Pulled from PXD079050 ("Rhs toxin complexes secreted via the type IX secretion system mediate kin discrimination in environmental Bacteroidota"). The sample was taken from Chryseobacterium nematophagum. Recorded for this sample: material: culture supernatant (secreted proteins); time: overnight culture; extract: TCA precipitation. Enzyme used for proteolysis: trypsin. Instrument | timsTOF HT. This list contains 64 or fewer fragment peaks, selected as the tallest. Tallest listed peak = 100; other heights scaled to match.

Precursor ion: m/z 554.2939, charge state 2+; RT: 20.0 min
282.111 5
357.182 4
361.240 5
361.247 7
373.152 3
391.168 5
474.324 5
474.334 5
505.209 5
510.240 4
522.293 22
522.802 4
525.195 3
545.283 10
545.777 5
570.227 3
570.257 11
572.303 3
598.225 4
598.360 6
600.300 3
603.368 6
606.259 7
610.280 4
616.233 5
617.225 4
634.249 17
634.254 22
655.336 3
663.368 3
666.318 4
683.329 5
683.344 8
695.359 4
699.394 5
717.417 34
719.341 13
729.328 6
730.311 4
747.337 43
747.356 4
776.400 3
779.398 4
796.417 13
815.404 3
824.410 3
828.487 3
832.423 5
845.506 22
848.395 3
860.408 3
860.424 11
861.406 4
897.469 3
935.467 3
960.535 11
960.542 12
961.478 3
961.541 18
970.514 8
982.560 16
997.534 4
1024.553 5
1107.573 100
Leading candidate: M[Oxidation]DKNEILTK (0.99)
Mods: oxidation on M1
Chemical formula: C46H82N12O17S
Monoisotopic mass: 1106.5642 Da
Mass error: +8.2 ppm
Share of listed intensity explained: 67%
Bond coverage: 8 of 8
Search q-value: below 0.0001
Residues the ladder does not order: none
Peaks accounted for: 1107.573 -> prec, 747.337 -> b6, 717.417 -> y6, 522.293 -> prec-CH4SO^2, 845.506 -> y7, 634.249 -> b5, 796.417 -> b7-CH4SO, 719.341 -> a6, 960.535 -> y8, 860.424 -> b7, 570.257 -> b5-CH4SO, 545.283 -> prec-H2O^2, 606.259 -> a5, 361.247 -> y3, 729.328 -> b6-H2O, 603.368 -> y5, 505.209 -> b4, 832.423 -> a7, 699.394 -> y6-H2O, 391.168 -> b3, 545.777 -> prec-NH3^2, 474.324 -> y4, 616.233 -> b5-H2O, 617.225 -> b5-NH3, 730.311 -> b6-NH3, 897.469 -> b8-CH4SO, 373.152 -> b3-H2O, 828.487 -> y7-NH3, 961.478 -> b8